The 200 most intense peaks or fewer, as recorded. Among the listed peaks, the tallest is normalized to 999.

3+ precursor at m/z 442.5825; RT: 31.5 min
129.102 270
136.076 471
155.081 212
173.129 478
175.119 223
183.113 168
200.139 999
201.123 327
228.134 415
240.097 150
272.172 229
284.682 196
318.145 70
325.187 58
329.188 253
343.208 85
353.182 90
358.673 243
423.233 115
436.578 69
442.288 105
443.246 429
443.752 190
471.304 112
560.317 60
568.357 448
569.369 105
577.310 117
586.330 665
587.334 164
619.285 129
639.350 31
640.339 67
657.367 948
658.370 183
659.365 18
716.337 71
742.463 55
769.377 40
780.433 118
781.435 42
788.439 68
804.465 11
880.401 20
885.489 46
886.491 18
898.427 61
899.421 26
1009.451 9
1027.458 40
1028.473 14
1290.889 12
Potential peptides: {"QQLAPGYPKAPR": "99%"}
Modified residues: none; Elemental formula: C60H96N18O16; Explained intensity: 26%; Backbone bonds with an ion: 7 of 11; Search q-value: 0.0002; Protein's organism: Mus musculus
Identified fragments:
- y1, 175.119
- y2, 272.172
- y3, 343.208
- y4, 471.304
- y5, 568.357
- y5^2, 284.682
- y7, 788.439
- y8, 885.489
- b2-NH3, 240.097
- b3-NH3, 353.182
- b4-H2O, 423.233
- b6-H2O, 577.310
- parent-H2O^3, 436.578
- internal PGY, 318.145
- imm(Y), 136.076
- y8 M+1, 886.491

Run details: The sample is from Mus musculus. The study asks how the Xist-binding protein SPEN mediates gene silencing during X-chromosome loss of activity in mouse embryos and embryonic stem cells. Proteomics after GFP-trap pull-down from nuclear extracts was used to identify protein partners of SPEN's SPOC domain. Sample conditions: material: nuclear extract; extract: GFP-trap immunoprecipitate. The digest was prepared with trypsin. The measurements used Q Exactive HF-X as the mass spectrometer and HCD for fragmentation.